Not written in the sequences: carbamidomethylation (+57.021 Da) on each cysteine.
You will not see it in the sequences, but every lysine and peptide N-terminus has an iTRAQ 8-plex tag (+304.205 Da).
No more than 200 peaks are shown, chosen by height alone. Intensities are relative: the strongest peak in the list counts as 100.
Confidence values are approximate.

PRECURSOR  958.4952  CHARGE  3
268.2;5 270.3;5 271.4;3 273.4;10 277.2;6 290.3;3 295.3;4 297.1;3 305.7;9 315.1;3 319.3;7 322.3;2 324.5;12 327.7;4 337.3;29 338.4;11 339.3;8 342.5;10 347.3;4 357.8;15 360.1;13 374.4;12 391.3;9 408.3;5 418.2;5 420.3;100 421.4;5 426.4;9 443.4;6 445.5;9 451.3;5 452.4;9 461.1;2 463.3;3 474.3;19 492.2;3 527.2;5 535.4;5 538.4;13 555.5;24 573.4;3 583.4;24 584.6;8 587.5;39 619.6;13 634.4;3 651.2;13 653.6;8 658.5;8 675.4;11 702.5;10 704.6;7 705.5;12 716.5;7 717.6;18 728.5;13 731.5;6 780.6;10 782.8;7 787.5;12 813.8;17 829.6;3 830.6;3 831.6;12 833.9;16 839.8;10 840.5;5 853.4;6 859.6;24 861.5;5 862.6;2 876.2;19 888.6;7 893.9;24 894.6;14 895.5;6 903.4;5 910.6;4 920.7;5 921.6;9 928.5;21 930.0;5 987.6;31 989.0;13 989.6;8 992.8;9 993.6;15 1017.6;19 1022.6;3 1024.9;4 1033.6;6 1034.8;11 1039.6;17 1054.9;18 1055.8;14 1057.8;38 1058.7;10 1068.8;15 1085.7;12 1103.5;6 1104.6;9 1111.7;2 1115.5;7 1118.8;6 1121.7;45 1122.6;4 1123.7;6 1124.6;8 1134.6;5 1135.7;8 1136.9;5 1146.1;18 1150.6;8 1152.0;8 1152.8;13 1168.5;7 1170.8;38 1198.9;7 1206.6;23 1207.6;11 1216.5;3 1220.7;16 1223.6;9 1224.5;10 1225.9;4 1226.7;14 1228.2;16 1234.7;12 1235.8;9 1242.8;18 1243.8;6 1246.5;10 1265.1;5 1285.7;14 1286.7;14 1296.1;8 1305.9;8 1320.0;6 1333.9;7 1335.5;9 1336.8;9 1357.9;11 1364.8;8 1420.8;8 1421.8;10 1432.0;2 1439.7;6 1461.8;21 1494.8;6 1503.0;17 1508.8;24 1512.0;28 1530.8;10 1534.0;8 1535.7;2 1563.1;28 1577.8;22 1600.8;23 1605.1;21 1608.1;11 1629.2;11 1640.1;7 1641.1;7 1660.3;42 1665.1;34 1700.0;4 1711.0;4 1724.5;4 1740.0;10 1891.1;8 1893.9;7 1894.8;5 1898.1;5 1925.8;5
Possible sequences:
1) DYFEQYGKIEVIEIM[Oxidation]TDR, 0.99
Modifications: oxidation on M15; Molecular formula: C115[13C]14H201N29[15N]2O40S; Calculated mass: 2872.4778 Da; Intensity explained: 21%; Bond coverage: 12 of 17; Protein: Heterogeneous nuclear ribonucleoprotein A1 (Hnrnpa1, P04256); Order not shown by the fragments: F3-E4, E10-I12, E13-I14, D17-R18
Peaks accounted for: {"420.3": "b1", "1121.7": "y9", "987.6": "b5", "859.6": "b4", "583.4": "b2", "555.5": "a2", "1146.1": "y16++", "833.9": "y11++", "538.4": "y4", "831.6": "a4", "1234.7": "y10", "780.6": "y6", "702.5": "a3", "1104.6": "y9-NH3", "1235.8": "y10 isotope", "391.3": "y3", "584.6": "b2 isotope", "1150.6": "b6", "1640.1": "b8", "1641.1": "b8 isotope", "421.4": "b1 isotope", "1122.6": "y9 isotope", "290.3": "y2", "634.4": "y5-NH3"}

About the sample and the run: Taxon: Rattus rattus. The peptides result from digestion with trypsin. Spectra were recorded on LTQ Orbitrap Velos using CID fragmentation. Fragment tolerance: 0.5 m/z.